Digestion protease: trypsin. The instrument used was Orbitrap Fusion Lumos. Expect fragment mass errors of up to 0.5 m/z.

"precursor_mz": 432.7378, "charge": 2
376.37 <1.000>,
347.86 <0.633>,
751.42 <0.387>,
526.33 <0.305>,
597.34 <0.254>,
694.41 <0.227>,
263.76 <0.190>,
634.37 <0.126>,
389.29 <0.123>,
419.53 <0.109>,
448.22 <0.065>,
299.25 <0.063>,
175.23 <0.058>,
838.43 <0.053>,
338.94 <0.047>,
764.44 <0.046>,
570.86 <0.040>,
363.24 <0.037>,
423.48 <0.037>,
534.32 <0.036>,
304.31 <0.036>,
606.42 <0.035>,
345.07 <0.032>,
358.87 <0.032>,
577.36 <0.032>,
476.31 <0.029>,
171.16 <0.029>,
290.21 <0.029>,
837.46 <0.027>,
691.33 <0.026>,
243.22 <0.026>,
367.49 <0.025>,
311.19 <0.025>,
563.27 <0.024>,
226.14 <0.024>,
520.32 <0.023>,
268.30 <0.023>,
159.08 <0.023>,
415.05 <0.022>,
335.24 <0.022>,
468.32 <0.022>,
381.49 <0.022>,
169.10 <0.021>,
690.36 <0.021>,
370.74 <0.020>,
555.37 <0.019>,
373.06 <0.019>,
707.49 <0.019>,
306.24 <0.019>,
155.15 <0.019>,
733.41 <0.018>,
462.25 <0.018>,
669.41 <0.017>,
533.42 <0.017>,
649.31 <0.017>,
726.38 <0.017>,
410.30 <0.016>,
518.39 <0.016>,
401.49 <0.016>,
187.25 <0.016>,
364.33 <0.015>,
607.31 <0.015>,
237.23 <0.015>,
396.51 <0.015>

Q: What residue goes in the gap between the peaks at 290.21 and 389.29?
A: Delta = 99.08; match: valine (V) (residue mass 99.07).

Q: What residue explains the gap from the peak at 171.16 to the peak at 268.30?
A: The peaks are 97.14 apart, matching proline (P) with residue mass 97.05.

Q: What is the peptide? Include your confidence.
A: IGPAHVDR
Confidence: secure

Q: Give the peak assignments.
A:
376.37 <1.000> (y7^2+),
347.86 <0.633> (y6^2+),
751.42 <0.387> (y7),
526.33 <0.305> (y4),
597.34 <0.254> (y5),
694.41 <0.227> (y6),
263.76 <0.190> (y4^2+),
634.37 <0.126> (?),
389.29 <0.123> (y3),
419.53 <0.109> (?),
448.22 <0.065> (?),
299.25 <0.063> (y5^2+),
175.23 <0.058> (y1),
838.43 <0.053> (?),
338.94 <0.047> (?),
764.44 <0.046> (?),
570.86 <0.040> (?),
363.24 <0.037> (?),
423.48 <0.037> (?),
534.32 <0.036> (?),
304.31 <0.036> (?),
606.42 <0.035> (?),
345.07 <0.032> (?),
358.87 <0.032> (?),
577.36 <0.032> (?),
476.31 <0.029> (b5),
171.16 <0.029> (b2),
290.21 <0.029> (y2),
837.46 <0.027> (?),
691.33 <0.026> (?),
243.22 <0.026> (?),
367.49 <0.025> (?),
311.19 <0.025> (?),
563.27 <0.024> (?),
226.14 <0.024> (?),
520.32 <0.023> (?),
268.30 <0.023> (b3),
159.08 <0.023> (?),
415.05 <0.022> (?),
335.24 <0.022> (?),
468.32 <0.022> (?),
381.49 <0.022> (?),
169.10 <0.021> (?),
690.36 <0.021> (b7),
370.74 <0.020> (?),
555.37 <0.019> (?),
373.06 <0.019> (?),
707.49 <0.019> (?),
306.24 <0.019> (?),
155.15 <0.019> (?),
733.41 <0.018> (?),
462.25 <0.018> (?),
669.41 <0.017> (?),
533.42 <0.017> (?),
649.31 <0.017> (?),
726.38 <0.017> (?),
410.30 <0.016> (?),
518.39 <0.016> (?),
401.49 <0.016> (?),
187.25 <0.016> (?),
364.33 <0.015> (?),
607.31 <0.015> (?),
237.23 <0.015> (?),
396.51 <0.015> (?)

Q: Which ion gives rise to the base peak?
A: m/z 376.37 = y7^2+; the last 7 residues (GPAHVDR), charge 2+.

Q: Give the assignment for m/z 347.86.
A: At m/z 347.86 the ion is y6^2+, which denotes the last 6 residues (PAHVDR), charge 2+.